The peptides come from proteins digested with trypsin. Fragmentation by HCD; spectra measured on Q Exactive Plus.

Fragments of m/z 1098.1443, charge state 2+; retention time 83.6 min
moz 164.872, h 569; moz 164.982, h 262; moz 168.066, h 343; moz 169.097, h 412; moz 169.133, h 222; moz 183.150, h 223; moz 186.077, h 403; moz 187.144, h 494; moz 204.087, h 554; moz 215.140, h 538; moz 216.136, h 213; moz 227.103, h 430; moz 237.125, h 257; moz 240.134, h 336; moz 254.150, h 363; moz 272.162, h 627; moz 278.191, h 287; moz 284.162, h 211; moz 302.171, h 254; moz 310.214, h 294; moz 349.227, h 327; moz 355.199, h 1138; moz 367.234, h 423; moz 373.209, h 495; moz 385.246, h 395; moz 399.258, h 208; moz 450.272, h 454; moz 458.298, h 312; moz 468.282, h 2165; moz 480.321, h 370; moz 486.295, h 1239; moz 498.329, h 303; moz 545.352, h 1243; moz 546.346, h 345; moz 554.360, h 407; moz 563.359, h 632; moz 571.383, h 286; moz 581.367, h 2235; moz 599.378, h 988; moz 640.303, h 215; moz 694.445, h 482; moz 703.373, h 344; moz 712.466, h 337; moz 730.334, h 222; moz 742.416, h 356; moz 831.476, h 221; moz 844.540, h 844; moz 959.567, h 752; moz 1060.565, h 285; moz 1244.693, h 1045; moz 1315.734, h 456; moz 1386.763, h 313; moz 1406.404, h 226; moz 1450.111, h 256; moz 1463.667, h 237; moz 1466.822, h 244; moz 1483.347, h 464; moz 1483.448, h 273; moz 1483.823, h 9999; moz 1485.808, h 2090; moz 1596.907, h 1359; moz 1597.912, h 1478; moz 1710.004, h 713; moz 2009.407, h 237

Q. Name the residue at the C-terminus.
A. The residue is arginine (R).

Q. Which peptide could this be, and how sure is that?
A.
1. TLSALLLPAAGLDDVSLPVAPR[Label:13C(6)] (high, 99%)

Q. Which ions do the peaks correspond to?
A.
278.191: y2
349.227: y3
545.352: y5
844.540: y8
959.567: y9
1244.693: y12
1315.734: y13
1386.763: y14
1483.823: y15
742.416: y15++
1596.907: y16
1710.004: y17
215.140: b2
302.171: b3
373.209: b4
486.295: b5
599.378: b6
712.466: b7
284.162: b3-H2O
355.199: b4-H2O
468.282: b5-H2O
581.367: b6-H2O
694.445: b7-H2O
187.144: a2
458.298: a5
571.383: a6
169.097: internal-PA
240.134: internal-PAA
254.150: internal-LSA-H2O
272.162: internal-LSA
310.214: internal-LPV
385.246: internal-LSAL
1597.912: y16 13C

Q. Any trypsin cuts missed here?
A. The peptide contains none.

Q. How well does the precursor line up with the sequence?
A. Referenced to the computed m/z of 1098.1407, the error is +3.3 ppm.

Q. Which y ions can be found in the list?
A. y2, y3, y5, y8, y9, y12, y13, y14, y15, y16 and y17.